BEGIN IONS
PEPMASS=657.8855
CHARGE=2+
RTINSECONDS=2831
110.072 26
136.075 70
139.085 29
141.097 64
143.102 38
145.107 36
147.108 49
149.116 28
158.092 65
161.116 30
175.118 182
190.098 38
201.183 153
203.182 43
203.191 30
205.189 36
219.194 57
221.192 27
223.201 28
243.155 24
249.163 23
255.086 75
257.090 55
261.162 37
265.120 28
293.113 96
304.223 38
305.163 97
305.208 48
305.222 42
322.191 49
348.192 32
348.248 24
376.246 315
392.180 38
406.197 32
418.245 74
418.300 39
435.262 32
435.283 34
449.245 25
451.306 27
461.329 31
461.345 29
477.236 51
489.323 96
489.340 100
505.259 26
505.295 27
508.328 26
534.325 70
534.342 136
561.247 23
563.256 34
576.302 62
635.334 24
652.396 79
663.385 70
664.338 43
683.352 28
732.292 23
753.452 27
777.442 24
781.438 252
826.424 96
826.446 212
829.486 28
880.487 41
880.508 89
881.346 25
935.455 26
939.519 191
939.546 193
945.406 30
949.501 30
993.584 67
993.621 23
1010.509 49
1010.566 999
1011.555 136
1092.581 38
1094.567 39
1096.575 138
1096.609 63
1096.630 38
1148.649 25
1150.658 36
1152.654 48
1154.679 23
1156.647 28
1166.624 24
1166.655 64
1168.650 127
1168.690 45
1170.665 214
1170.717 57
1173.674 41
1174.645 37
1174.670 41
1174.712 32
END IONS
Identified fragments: 175.118 y1, 322.191 y2, 534.342 y4, 663.385 y5, 826.446 y6, 939.519 y7, 376.246 b1, 489.340 b2, 652.396 b3, 781.438 b4, 880.508 b5, 993.584 b6, 158.092 y1-17, 305.163 y2-17, 418.245 y3-17, 348.248 a1, 461.345 a2, 392.180 int. YEV, 406.197 int. IYE, 136.075 Imm-Y
Candidate: (+304.21)-AIYEVLFR (prob. 99%)
Calculated mass: 1313.7650 Da
Precursor mass error: -6.5 ppm
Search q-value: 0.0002
Source protein: Plectin (Plec, Q9QXS1)
Observed mass: 1313.756 Da
Stretches of unproven order: none

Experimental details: The specimen is from Mus musculus. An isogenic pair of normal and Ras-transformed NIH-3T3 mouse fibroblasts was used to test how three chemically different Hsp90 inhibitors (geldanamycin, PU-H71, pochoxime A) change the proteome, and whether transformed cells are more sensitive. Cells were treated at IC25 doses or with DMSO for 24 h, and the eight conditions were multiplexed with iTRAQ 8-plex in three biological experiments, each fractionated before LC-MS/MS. Conditions of this sample: material: cultured fibroblast cells; time: 24 h treatment; medium: DMEM with 10% fetal bovine serum; mixed in run: normal NIH-3T3 and Ras-transformed NIH-3T3 cells treated with vehicle (DMSO), geldanamycin, PU-H71 or pochoxime A. The sample was digested using trypsin. The mass spectrometer used for acquisition was TripleTOF 5600.